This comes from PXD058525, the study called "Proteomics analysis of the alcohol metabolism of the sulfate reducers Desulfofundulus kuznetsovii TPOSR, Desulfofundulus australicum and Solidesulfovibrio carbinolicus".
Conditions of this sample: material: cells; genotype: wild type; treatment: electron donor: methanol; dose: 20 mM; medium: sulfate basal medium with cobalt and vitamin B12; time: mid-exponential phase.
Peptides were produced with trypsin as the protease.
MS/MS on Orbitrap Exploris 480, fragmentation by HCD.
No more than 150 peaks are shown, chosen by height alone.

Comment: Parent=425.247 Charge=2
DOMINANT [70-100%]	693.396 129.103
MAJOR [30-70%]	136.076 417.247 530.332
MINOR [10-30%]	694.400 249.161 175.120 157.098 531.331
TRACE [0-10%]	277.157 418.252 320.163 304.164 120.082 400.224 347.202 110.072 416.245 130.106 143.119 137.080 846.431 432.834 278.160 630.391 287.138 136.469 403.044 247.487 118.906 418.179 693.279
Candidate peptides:
* GVYLLER, probability 0.99
Modifications: none; Matched intensity: 94%; Bonds covered: 5 of 6; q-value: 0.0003; Order taken from the database: G1-V2
Fragment matches:
- 693.396: y5
- 129.103: a2
- 136.076: imm Y
- 417.247: y3
- 530.332: y4
- 694.400: y5 M+1
- 249.161: int. YL-CO
- 175.120: y1
- 157.098: b2
- 531.331: y4 M+1
- 277.157: int. YL
- 418.252: y3 M+1
- 320.163: b3
- 304.164: y2
- 400.224: y3-NH3
- 347.202: y5++
- 416.245: parent-H2O++
- 130.106: a2 M+1
- 137.080: imm Y M+1
- 278.160: int. YL M+1
- 287.138: y2-NH3